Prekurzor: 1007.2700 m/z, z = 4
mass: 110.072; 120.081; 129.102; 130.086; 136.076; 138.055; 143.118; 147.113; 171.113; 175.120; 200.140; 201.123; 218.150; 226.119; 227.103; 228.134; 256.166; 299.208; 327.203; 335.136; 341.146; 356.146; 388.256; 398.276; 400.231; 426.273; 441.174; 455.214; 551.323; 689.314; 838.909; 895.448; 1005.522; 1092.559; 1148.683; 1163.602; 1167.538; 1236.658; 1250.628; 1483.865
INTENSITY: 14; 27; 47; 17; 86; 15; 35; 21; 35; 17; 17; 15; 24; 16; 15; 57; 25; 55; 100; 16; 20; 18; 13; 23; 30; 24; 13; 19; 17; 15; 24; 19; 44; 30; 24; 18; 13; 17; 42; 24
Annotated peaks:
147.113  y1
218.150  y2
388.256  y4
551.323  y5
1005.522  y9
1092.559  y10
1163.602  y11
1250.628  y12
171.113  b2
228.134  b3
327.203  b4
426.273  b5
129.102  y1-H2O
130.086  y1-NH3
201.123  y2-NH3
299.208  y3-H2O
143.118  a2
200.140  a3
398.276  a5
226.119  PQ internal
227.103  PE internal
256.166  VGV internal
335.136  YGN internal
341.146  PQD internal
356.146  PEE internal
455.214  PEEV internal
689.314  PEEVYA internal
110.072  immonium H
120.081  immonium F
136.076  immonium Y
Putative peptide: AVGVVPQDAVLFHN(deam)TIYYNLLYGNISASPEEVYAVAK
Certainty: doubtful, 25%
Next best: AVGVVPQDAVLFHNTIYYN(deam)LLYGNISASPEEVYAVAK (doubtful, 25%); AVGVVPQDAVLFHNTIYYNLLYGN(deam)ISASPEEVYAVAK (doubtful, 20%); AVGVVPQ(deam)DAVLFHNTIYYNLLYGNISASPEEVYAVAK (doubtful, 15%); anything else (doubtful, 15%)
Species: Homo sapiens

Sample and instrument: Species sampled: Homo sapiens. Sample conditions: material: ejaculated spermatozoa. Digest: trypsin. Ion dissociation was performed by HCD.